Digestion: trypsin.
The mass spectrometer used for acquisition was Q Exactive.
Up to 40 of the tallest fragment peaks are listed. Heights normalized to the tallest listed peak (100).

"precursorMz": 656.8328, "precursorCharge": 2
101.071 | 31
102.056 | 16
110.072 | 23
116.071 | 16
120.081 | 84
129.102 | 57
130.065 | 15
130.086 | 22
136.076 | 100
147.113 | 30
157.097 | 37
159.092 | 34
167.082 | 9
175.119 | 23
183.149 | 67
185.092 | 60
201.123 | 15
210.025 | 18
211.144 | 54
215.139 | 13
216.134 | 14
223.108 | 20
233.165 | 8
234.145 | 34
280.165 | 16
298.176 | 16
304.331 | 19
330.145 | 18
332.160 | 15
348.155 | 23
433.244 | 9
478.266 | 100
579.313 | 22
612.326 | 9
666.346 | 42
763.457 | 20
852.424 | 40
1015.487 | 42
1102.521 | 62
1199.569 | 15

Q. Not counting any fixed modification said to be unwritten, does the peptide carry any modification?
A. None.

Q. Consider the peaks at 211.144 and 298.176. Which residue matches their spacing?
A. The gap is 87.032, which matches serine (S), residue mass 87.032.

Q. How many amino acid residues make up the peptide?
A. The peptide is 11 residues long.

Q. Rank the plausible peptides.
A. LPSYWSTPFSK
Reliability: 0.99
Also possible: none found

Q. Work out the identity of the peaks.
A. y1 at 147.113 | y2 at 234.145 | y4 at 478.266 | y5 at 579.313 | y6 at 666.346 | y7 at 852.424 | y8 at 1015.487 | y9 at 1102.521 | y10 at 1199.569 | b2 at 211.144 | b3 at 298.176 | y1-18 at 129.102 | y1-17 at 130.086 | y2-18 at 216.134 | b3-18 at 280.165 | a2 at 183.149 | int(PS-28) at 157.097 | int(PS-18) at 167.082 | int(PS) at 185.092 | int(PSY-18) at 330.145 | int(PFS) at 332.160 | int(PSY) at 348.155 | imm(F) at 120.081 | imm(Y) at 136.076 | imm(W) at 159.092

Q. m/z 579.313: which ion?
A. The peak at m/z 579.313 is assigned to y5, which represents the last 5 residues (TPFSK), charge 1+.

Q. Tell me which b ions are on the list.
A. b2 and b3.